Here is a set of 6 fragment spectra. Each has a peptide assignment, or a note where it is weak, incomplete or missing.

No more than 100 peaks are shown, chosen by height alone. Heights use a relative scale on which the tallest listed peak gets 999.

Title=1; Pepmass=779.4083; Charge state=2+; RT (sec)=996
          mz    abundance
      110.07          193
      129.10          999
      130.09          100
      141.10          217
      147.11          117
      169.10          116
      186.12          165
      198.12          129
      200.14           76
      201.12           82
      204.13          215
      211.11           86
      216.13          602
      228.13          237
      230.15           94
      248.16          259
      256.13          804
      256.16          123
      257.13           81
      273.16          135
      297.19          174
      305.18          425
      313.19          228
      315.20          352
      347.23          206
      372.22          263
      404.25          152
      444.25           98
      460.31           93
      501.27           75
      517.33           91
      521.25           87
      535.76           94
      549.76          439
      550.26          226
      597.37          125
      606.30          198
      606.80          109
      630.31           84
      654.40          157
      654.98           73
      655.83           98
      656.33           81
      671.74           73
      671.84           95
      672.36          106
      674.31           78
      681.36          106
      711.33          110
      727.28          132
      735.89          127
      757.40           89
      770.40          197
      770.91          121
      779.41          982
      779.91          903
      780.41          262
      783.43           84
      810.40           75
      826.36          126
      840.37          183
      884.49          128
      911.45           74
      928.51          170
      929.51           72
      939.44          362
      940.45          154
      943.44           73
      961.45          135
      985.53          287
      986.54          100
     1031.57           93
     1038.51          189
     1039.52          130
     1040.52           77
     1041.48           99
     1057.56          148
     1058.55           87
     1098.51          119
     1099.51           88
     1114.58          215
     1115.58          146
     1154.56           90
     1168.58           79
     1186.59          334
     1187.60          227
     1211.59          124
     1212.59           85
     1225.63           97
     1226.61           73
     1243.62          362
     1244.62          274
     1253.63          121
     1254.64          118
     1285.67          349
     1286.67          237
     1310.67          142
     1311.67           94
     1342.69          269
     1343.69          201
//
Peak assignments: y1 +K = 147.11; y2 +T = 248.16; y3 +V = 347.23; y4 +L = 460.31; y5 +H = 597.37; y8 +TTE[Carbamidomethyl] = 985.53; y9 +E = 1114.58; y10 +E = 1243.62; y11 +V = 1342.69; y11^2 = 671.84; b2 +SK = 216.13; b3 +V = 315.20; b4 +E = 444.25; b8 = 961.45; b9 +H = 1098.51; b9^2 = 549.76; b10 +L = 1211.59; b10^2 = 606.30; b11 +V = 1310.67; b11^2 = 655.83; y1-H2O = 129.10; y1-NH3 = 130.09; y2-H2O = 230.15; b2-H2O = 198.12; b3-H2O = 297.19; b8-H2O = 943.44; precursor-H2O^2 = 770.40; precursor^2 = 779.41; imm. H = 110.07; b9^2 iso1 = 550.26; b10^2 iso1 = 606.80; b11^2 iso1 = 656.33; precursor-H2O^2 iso1 = 770.91; precursor^2 iso1 = 779.91; precursor^2 iso2 = 780.41; b9 iso1 = 1099.51; y9 iso1 = 1115.58; b10 iso1 = 1212.59; y10 iso1 = 1244.62; b11 iso1 = 1311.67; y11 iso1 = 1343.69
Shortlist:
* SKVEETTE[Carbamidomethyl]HLVTK	50%
* SKVEE[Carbamidomethyl]TTEHLVTK	15%
* SKVEETTEH[Carbamidomethyl]LVTK	5%
Same sequence; the site is what is uncertain.

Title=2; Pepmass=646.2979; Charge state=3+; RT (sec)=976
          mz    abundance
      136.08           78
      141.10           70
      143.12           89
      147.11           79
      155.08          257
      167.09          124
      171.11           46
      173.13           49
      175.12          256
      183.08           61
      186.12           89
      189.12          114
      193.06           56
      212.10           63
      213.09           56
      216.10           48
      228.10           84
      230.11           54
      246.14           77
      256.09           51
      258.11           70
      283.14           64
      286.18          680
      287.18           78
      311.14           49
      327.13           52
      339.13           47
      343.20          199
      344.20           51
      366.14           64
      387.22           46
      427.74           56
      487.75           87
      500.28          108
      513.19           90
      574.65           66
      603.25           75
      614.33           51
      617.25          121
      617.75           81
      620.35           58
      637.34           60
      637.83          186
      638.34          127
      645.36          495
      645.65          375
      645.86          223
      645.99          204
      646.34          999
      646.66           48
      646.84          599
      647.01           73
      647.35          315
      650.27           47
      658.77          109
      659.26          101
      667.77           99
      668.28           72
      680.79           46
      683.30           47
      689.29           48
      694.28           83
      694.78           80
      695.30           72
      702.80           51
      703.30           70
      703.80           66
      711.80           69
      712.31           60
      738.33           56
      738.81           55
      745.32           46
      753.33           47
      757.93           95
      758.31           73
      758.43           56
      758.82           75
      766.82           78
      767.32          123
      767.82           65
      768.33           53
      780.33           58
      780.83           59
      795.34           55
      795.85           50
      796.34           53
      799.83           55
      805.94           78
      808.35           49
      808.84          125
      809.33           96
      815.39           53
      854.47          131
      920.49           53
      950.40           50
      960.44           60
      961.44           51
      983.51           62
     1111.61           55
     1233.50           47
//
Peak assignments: y2 +GI = 189.12; y3 +P = 286.18; y4 +T = 387.22; b2 +QS = 216.10; b13^2 = 711.80; y2-H2O = 171.11; b3-NH3 = 327.13; b4-NH3 = 513.19; b11-NH3^2 = 617.25; b12-NH3^2 = 667.77; b13-H2O^2 = 702.80; b14-H2O^2 = 766.82; b14-NH3^2 = 767.32; y3 iso1 = 287.18; b11-NH3^2 iso1 = 617.75; b12-NH3^2 iso1 = 668.28; b13-H2O^2 iso1 = 703.30; b13-H2O^2 iso2 = 703.80; b13^2 iso1 = 712.31; b14-NH3^2 iso1 = 767.82; b14-NH3^2 iso2 = 768.33
Shortlist:
* QSQE[Carbamidomethyl]ASNHSSHTAQTPGI	20%
* [Carbamidomethyl]-QSQEASNHSSHTAQTPGI	10%
* QSQEASNHSSH[Carbamidomethyl]TAQTPGI	5%
* QSQEASNH[Carbamidomethyl]SSHTAQTPGI	5%
Same sequence; the site is what is uncertain.

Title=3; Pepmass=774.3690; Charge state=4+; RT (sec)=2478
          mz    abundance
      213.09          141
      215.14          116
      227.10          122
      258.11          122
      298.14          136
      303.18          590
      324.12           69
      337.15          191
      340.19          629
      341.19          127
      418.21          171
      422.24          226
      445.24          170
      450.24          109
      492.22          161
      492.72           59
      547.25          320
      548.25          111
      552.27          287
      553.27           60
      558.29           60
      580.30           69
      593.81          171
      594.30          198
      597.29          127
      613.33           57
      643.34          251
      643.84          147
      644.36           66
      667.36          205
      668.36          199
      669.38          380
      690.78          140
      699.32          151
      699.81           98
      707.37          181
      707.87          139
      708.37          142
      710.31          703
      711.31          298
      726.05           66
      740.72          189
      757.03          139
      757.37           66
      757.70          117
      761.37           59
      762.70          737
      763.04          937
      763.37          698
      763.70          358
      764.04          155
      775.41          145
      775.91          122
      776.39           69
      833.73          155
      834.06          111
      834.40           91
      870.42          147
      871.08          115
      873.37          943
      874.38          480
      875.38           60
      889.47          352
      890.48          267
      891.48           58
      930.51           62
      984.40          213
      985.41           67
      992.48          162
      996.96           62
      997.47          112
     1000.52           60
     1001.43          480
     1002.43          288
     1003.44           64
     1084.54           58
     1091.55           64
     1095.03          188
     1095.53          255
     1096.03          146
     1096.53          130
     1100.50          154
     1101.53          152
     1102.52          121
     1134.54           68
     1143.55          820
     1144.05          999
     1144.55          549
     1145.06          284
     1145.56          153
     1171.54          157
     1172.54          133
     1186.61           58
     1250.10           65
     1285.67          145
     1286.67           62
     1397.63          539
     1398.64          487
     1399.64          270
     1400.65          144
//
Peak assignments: y3 +GAR = 303.18; y4 +D = 418.21; y5 +E = 547.25; y6 +Y = 710.31; y7 +Y = 873.37; y8 +Q = 1001.43; y9 +V = 1100.50; y10 +A = 1171.54; y12 +PE = 1397.63; y12^2 = 699.32; y16^2 = 996.96; y18^2 +PV = 1095.03; y19^2 +P = 1143.55; y19^3 = 762.70; b3 +EGA = 258.11; b6 +PIE = 597.29; y8-NH3 = 984.40; y8-H2O^2 = 492.22; y19-H2O^2 = 1134.54; b4-H2O = 337.15; b5-H2O = 450.24; b11-H2O = 1084.54; int. PD = 213.09; int. EP = 227.10; int. PEA = 298.14; int. PIE = 340.19; int. PIEPD = 552.27; int. PPVSH[Carbamidomethyl]W = 761.37; int. PIE iso1 = 341.19; y8-H2O^2 iso1 = 492.72; y5 iso1 = 548.25; int. PIEPD iso1 = 553.27; y12^2 iso1 = 699.81; y19^3 iso1 = 763.04; y19^3 iso2 = 763.37; y19^3 iso3 = 763.70; y7 iso1 = 874.38; y7 iso2 = 875.38; y8-NH3 iso1 = 985.41; y8 iso1 = 1002.43; y8 iso2 = 1003.44; y18^2 iso1 = 1095.53; y18^2 iso2 = 1096.03; y18^2 iso3 = 1096.53; y19^2 iso1 = 1144.05; y19^2 iso2 = 1144.55; y19^2 iso3 = 1145.06; y10 iso1 = 1172.54; y12 iso1 = 1398.64; y12 iso2 = 1399.64; y12 iso3 = 1400.65
Shortlist:
* EGAPIEPDPPVSH[Carbamidomethyl]WKPEAVQYYEDGAR	45%
* EGAPIEPDPPVSHWK[Carbamidomethyl]PEAVQYYEDGAR	30%
Same sequence; the site is what is uncertain.

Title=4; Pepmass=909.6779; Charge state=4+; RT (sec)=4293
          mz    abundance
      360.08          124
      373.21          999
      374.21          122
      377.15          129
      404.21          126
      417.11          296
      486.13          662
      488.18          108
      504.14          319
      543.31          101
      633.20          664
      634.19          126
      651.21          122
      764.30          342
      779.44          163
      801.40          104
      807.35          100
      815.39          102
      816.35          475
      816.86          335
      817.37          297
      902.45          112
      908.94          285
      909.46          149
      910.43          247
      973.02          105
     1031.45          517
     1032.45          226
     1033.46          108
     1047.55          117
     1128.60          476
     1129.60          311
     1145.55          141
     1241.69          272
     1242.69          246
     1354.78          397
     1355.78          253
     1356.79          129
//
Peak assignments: y3 +PEK = 373.21; y5 +GL = 543.31; y7 +EE = 801.40; y9 +DD = 1031.45; y14^2 = 816.35; b3 +C[Pyro-carbamidomethyl]SE = 360.08; b4 +G = 417.11; b5 +S = 504.14; b6 +F = 651.21; b7 +L = 764.30; y14-H2O^2 = 807.35; b5-H2O = 486.13; b6-H2O = 633.20; int. PM[Oxidation]DQ = 488.18; y3 iso1 = 374.21; b6-H2O iso1 = 634.19; y14^2 iso1 = 816.86; y9 iso1 = 1032.45; y9 iso2 = 1033.46
Shortlist:
* C[Pyro-carbamidomethyl]SEGSFLLTTFPRPVTVEPM[Oxidation]DQLDDEEGLPEK	35%

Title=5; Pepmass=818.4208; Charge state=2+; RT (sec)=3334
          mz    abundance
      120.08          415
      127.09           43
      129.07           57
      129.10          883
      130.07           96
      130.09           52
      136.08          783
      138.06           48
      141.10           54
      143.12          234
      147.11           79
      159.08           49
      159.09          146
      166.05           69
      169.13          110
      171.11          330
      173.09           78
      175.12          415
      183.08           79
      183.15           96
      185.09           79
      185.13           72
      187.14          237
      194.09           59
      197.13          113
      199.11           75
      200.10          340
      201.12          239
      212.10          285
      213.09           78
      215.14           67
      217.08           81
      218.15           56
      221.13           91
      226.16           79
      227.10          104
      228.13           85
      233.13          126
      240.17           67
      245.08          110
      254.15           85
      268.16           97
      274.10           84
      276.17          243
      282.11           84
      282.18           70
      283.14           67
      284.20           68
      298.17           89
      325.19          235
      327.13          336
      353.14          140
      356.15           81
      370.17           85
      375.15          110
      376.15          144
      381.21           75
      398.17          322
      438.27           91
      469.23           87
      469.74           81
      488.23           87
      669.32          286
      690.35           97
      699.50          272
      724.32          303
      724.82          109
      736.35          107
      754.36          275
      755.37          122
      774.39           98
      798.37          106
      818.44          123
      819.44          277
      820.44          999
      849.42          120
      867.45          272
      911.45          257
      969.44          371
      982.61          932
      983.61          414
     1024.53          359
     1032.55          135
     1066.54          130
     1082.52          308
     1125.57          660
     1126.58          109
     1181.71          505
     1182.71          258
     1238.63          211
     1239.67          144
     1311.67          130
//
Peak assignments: y1 +R = 175.12; y2 +T = 276.17; y5 +YTE = 669.32; y6 +E = 798.37; y7 +L = 911.45; y8 +L = 1024.53; y9 +T = 1125.57; b2 +[Carbamidomethyl]-GP = 212.10; b3 +D = 327.13; b4 +A = 398.17; b2-H2O = 194.09; b8-H2O = 820.44; a4 = 370.17; imm. Y = 136.08; y9 iso1 = 1126.58
Shortlist:
* [Carbamidomethyl]-GPDALTLLEYTETR	70%

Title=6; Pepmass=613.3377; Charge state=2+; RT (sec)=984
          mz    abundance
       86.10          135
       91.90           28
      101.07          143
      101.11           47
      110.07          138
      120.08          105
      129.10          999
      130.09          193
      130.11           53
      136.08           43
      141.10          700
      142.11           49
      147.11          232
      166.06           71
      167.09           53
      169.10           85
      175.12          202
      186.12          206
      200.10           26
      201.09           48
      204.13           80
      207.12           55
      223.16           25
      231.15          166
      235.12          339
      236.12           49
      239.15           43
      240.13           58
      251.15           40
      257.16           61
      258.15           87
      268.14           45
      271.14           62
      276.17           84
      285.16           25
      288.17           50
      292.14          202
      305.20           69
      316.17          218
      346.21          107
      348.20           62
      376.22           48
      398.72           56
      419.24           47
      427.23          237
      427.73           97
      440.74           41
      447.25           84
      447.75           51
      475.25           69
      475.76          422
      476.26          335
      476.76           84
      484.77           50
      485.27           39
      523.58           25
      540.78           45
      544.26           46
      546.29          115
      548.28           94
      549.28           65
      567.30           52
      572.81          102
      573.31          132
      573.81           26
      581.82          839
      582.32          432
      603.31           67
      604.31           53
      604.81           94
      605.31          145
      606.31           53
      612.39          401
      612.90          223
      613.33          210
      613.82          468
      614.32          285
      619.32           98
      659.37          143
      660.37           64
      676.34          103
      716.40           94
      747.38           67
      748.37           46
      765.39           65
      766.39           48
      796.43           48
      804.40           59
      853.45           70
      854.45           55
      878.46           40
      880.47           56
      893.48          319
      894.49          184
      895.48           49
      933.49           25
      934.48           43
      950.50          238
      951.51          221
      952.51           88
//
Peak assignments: y1 +K = 147.11; y3 +AQ = 346.21; y4 +E = 475.25; y5 +A = 546.29; y6 +L = 659.37; y7 +H = 796.43; y7^2 = 398.72; y8 +P = 893.48; y8^2 = 447.25; b6^2 = 376.22; b7 +E = 880.47; b7^2 = 440.74; y1-H2O = 129.10; y1-NH3 = 130.09; y2-H2O = 257.16; y2-NH3 = 258.15; b2-NH3 = 316.17; b8-H2O = 933.49; b8-NH3 = 934.48; a2 = 305.20; int. PHL = 348.20; int. PHLA = 419.24; int. PHLAE = 548.28; int. PHLAEA = 619.32; imm. L/I = 86.10; imm. Q = 101.07; imm. K = 101.11; imm. H = 110.07; imm. F = 120.08; y1-H2O iso1 = 130.11; y8^2 iso1 = 447.75; int. PHLAE iso1 = 549.28; y8 iso1 = 894.49
Shortlist:
* K[Carbamidomethyl]FPHLAEAQK	55%
* [Carbamidomethyl]-KFPHLAEAQK	30%
* KFPH[Carbamidomethyl]LAEAQK	5%
Same sequence; the site is what is uncertain.

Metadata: organism=Homo sapiens. Sample conditions: strain: HEK293T; material: cells; treatment: paclitaxel (mitotic arrest); time: mitosis; medium: DMEM with 10% fetal bovine serum; extract: anti-FLAG immunoprecipitation, in-gel digest. Protease for the digest: trypsin. Fragmentation: HCD; instrument: Q Exactive HF.